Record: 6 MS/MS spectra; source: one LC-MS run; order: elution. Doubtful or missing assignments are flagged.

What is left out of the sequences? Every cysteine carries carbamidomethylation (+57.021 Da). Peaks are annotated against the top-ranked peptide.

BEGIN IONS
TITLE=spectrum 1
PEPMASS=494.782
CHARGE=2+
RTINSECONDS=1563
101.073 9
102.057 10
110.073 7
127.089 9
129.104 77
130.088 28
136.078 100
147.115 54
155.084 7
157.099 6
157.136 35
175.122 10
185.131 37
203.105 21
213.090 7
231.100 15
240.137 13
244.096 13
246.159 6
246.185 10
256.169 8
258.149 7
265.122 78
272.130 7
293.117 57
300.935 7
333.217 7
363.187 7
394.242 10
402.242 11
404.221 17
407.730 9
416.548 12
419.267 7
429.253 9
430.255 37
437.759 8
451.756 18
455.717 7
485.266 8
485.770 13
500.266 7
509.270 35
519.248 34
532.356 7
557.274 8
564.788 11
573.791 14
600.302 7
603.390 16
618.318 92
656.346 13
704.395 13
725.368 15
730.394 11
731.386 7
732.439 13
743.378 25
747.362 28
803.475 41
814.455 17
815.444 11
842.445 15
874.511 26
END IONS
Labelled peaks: {"129.10": "y1-H2O", "130.09": "y1-NH3", "147.12": "y1", "246.19": "y2", "333.22": "y3", "363.19": "b7-H2O++", "407.73": "y8-H2O++", "485.77": "precursor-H2O++", "557.27": "b5", "656.35": "b6", "725.37": "b7-H2O", "743.38": "b7", "814.46": "a8", "842.45": "b8"}
First choice: RDTPSVSVK
Match probability: 99%
Cleavages seen: 4 of 8 | Neutral mass: 987.549 Da
Looks chimeric with: IAAEAISGKK, 2+, precursor 494.30. Ions: b2 185.13, b3 256.17, y4 419.27, y5 532.36, y6 603.39, y7 732.44, y8 803.48, y9 874.51

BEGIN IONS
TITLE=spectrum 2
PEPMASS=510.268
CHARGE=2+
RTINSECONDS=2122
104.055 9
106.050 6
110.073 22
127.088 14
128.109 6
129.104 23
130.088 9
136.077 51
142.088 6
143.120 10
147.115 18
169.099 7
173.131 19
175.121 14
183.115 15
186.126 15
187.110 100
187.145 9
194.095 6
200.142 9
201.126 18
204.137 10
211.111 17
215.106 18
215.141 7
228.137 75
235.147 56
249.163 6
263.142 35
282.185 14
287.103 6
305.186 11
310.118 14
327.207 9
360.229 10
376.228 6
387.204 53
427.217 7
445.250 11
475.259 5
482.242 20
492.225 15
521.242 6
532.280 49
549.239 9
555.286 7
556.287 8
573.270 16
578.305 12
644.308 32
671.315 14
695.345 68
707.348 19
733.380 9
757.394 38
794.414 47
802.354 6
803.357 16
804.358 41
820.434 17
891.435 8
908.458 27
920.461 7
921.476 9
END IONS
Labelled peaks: {"136.08": "Y immonium", "175.12": "y1", "235.15": "a2", "263.14": "b2", "376.23": "b3", "387.20": "y3", "573.27": "y5", "644.31": "y6", "757.39": "y7", "920.46": "y8"}
First choice: VYLAADPDR
Match probability: 99%
Cleavages seen: 6 of 8 | Neutral mass: 1018.521 Da

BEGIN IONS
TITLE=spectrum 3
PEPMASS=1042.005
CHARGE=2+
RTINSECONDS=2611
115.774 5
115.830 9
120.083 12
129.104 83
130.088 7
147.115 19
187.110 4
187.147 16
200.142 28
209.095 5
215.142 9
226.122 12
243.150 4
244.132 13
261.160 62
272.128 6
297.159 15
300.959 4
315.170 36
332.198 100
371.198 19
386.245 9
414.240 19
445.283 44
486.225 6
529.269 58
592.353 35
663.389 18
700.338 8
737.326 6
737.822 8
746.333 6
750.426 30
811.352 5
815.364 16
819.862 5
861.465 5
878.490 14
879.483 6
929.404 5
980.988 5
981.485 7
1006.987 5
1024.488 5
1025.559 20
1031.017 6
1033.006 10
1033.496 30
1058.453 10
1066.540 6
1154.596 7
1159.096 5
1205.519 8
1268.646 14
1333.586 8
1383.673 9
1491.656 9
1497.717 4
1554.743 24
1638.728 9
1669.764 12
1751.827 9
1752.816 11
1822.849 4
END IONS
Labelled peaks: {"120.08": "F immonium", "129.10": "y1-H2O", "130.09": "y1-NH3", "147.12": "y1", "200.14": "b2", "243.15": "y2-H2O", "244.13": "y2-NH3", "261.16": "y2", "272.13": "int. VDG", "297.16": "b3-H2O", "315.17": "b3", "332.20": "y3", "386.25": "a4", "414.24": "b4", "445.28": "y4", "529.27": "b5", "592.35": "y5", "663.39": "y6", "700.34": "b7", "737.33": "b14-H2O++", "737.82": "b14-NH3++", "746.33": "b14++", "750.43": "y7", "811.35": "b15-NH3++", "815.36": "b8", "819.86": "b15++", "861.47": "y8-NH3", "878.49": "y8", "929.40": "b9", "1025.56": "y9", "1033.01": "precursor-H2O++", "1033.50": "precursor-NH3++", "1058.45": "b10", "1154.60": "y10", "1205.52": "b11", "1268.65": "y11", "1333.59": "b12", "1383.67": "y12", "1491.66": "b14", "1497.72": "y13", "1554.74": "y14", "1638.73": "b15", "1669.76": "y15", "1751.83": "b16", "1752.82": "b16 iso1", "1822.85": "b17"}
First choice: AKDVDGNDNEFQSAFIANK
Match probability: 99%
Cleavages seen: 17 of 18 | Neutral mass: 2081.995 Da

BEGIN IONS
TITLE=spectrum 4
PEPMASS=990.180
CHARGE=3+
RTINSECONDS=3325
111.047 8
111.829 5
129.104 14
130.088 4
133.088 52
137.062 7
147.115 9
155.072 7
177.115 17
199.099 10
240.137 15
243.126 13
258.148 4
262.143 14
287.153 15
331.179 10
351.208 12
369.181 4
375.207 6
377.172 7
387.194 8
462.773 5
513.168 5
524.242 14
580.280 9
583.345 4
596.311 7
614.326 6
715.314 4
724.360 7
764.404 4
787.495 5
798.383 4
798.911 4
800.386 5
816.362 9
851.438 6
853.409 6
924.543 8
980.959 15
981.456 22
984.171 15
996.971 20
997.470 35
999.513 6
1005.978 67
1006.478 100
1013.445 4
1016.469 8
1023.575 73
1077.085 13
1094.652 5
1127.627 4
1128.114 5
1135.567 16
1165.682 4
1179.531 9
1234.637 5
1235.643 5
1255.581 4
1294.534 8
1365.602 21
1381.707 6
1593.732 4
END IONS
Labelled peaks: {"462.77": "y8++", "583.35": "y11++", "715.31": "b6", "816.36": "b7", "924.54": "y8", "984.17": "precursor-H2O+++", "1077.09": "y20++", "1094.65": "y10", "1165.68": "y11"}
First choice: EGYIDHTPYQGAQLTEAGLHEASILVR
Match probability: 60%
Neutral mass: 2967.518 Da
Looks chimeric with: EKENIADYYESIFDDK, 2+, precursor 989.96. Ions: y1 147.12, b2 258.15, y2 262.14, y3 377.17, b3 387.19, y4 524.24, b5 614.33, y6 724.36, b7 800.39, y7 853.41, y8 1016.47, y9 1179.53, y11 1365.60

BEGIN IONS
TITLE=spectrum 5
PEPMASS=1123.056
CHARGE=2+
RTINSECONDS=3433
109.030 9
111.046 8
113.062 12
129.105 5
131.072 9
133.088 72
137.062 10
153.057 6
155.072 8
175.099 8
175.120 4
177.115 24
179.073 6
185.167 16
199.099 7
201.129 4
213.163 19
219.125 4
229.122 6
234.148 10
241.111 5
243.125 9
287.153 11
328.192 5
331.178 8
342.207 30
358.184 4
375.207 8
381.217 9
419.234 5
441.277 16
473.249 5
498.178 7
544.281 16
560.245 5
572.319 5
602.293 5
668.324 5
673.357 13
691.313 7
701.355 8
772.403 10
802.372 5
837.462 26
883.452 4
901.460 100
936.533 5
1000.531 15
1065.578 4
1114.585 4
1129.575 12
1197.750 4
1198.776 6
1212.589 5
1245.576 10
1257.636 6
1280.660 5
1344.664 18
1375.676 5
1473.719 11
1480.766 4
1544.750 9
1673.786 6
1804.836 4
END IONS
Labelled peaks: {"129.11": "y1-H2O", "185.17": "a2", "213.16": "b2", "229.12": "int. VE", "234.15": "y2", "328.19": "int. VEV", "342.21": "b3", "358.18": "int. PLM(+15.99)", "381.22": "y3", "441.28": "b4", "544.28": "y4", "572.32": "b5", "668.32": "int. PLM(+15.99)YF", "701.36": "b6", "772.40": "b7", "837.46": "y7-CH4SO", "883.45": "y7-H2O", "901.46": "y7", "936.53": "y8-CH4SO", "1000.53": "y8", "1065.58": "y9-CH4SO", "1129.58": "y9", "1245.58": "b11", "1257.64": "y10", "1280.66": "y11-CH4SO", "1344.66": "y11", "1473.72": "y12", "1544.75": "y13", "1673.79": "y14", "1804.84": "y15"}
First choice: LVEVMEAESQEVPLM(+15.99)YFSK
Match probability: 99%
Cleavages seen: 14 of 18 | Neutral mass: 2244.097 Da

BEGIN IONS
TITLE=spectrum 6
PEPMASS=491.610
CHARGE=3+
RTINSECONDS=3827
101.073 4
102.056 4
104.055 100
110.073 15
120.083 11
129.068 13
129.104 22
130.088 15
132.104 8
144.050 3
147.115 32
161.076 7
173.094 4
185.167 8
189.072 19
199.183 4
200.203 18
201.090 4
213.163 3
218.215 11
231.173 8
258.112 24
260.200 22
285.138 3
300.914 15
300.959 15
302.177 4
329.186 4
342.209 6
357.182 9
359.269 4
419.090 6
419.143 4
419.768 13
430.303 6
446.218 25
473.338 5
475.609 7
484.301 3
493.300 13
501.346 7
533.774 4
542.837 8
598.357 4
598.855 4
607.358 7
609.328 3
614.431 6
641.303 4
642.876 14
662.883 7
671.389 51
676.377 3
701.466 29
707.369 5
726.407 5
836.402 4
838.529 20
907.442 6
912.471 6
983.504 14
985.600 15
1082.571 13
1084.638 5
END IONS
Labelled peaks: {"101.07": "int. GA-CO", "102.06": "E immonium", "104.06": "M immonium", "110.07": "H immonium", "120.08": "F immonium", "129.07": "int. GA", "129.10": "y1-H2O", "130.09": "y1-NH3", "147.12": "y1", "161.08": "a2", "173.09": "int. AE-CO", "185.17": "int. VL-CO", "189.07": "b2", "201.09": "int. AE", "213.16": "int. VL", "258.11": "int. GAE", "260.20": "y2", "285.14": "int. FH", "357.18": "int. GAEV", "359.27": "y3", "419.77": "y8++", "430.30": "y4", "484.30": "y9-H2O++", "493.30": "y9++", "501.35": "y5", "542.84": "y10++", "598.36": "y11-H2O++", "598.86": "y11-H2O++ iso1", "607.36": "y11++", "614.43": "y6", "642.88": "y12++", "671.39": "y13++", "701.47": "y7", "838.53": "y8", "985.60": "y9"}
First choice: MGAEVFHSLAAVLK
Match probability: 99%
Cleavages seen: 13 of 13 | Neutral mass: 1471.808 Da

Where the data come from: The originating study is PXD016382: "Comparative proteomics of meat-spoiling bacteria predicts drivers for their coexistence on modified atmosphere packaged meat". Sample details: material: bacterial cells; medium: meat simulation medium; time: exponential growth phase. Cleavage enzyme: trypsin. Instrument: Q Exactive HF-X, HCD.